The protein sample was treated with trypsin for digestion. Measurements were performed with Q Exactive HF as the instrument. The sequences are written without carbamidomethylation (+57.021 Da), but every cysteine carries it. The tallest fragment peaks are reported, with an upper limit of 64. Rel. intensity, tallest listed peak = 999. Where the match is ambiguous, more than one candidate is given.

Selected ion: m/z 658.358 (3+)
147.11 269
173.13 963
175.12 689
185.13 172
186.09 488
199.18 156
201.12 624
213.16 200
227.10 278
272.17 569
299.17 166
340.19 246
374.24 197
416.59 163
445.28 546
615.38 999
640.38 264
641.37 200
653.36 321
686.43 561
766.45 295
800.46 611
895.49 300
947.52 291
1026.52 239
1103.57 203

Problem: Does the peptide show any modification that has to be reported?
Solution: No modification to report.

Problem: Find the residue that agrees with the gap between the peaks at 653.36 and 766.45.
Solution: The peaks are 113.09 apart, matching leucine or isoleucine (L/I) with residue mass 113.08.

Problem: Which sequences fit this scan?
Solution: GQKPELIEMFNAGLANLK
Probability correct: 99%

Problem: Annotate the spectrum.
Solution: 147.11 y1 | 374.24 y3 | 445.28 y4 | 615.38 y6 | 686.43 y7 | 800.46 y8 | 947.52 y9 | 186.09 b2 | 653.36 b6 | 766.45 b7 | 895.49 b8 | 1026.52 b9 | 185.13 int(LA) | 227.10 int(PE) | 299.17 int(LAN) | 340.19 int(PEL)